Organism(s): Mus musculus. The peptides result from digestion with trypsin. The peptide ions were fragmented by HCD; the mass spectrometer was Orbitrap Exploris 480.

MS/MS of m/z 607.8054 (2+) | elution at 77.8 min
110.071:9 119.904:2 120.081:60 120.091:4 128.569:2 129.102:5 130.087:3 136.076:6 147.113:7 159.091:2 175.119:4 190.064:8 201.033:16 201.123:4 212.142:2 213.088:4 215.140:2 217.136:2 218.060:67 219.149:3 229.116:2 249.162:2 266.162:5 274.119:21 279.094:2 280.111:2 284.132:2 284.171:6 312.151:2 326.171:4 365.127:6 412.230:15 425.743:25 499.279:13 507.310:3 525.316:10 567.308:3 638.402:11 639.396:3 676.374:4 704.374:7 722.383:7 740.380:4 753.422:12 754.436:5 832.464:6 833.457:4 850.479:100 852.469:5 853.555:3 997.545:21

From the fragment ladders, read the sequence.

The precursor's neutral mass is 1213.596 Da, given m/z 607.8054 and charge 2+.

The y-ion series, read from the C-terminus, with a start of 19.018 (water plus a proton):
y1 147.113: +128.095 = K
y2 284.171: +137.058 = H
y 412.230: +128.059 = possibly Q, or A + G (order not shown)
y 525.316: +113.086 = L/I
y 638.402: +113.086 = L/I
y 753.422: +115.020 = D
y 850.479: +97.057 = P
y 997.545: +147.066 = F
Between the last y ion and the whole peptide (MH+): 217.06 = possibly C(+57.02) + G (order not shown)

With a proton (1.007) as the starting point, the b ladder from the N-terminus reads:
b2 218.060: +217.053 = possibly C(+57.02) + G (order not shown)
b3 365.127: +147.067 = F

The steps fix [217.053]FPDLL[128.059]HK, where a mass stands for residues that they leave open. Read L as L or I.

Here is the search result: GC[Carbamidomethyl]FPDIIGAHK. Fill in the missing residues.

The gap of 217.053 is GC[Carbamidomethyl], calculated 217.052.
The gap of 128.059 is GA, calculated 128.059.
Calculated mass 1213.591 Da; observed 1213.596 Da.

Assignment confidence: confident, 99%
Labelled peaks:
110.071 → imm H
120.081 → imm F
129.102 → y1-H2O
130.087 → y1-NH3
147.113 → y1
190.064 → a2
213.088 → int. PD
218.060 → b2
266.162 → y2-H2O
284.171 → y2
326.171 → int. PDI
365.127 → b3
412.230 → y4
425.743 → y8++
499.279 → y9++
525.316 → y5
638.402 → y6
753.422 → y7
832.464 → y8-H2O
833.457 → y8-NH3
850.479 → y8
997.545 → y9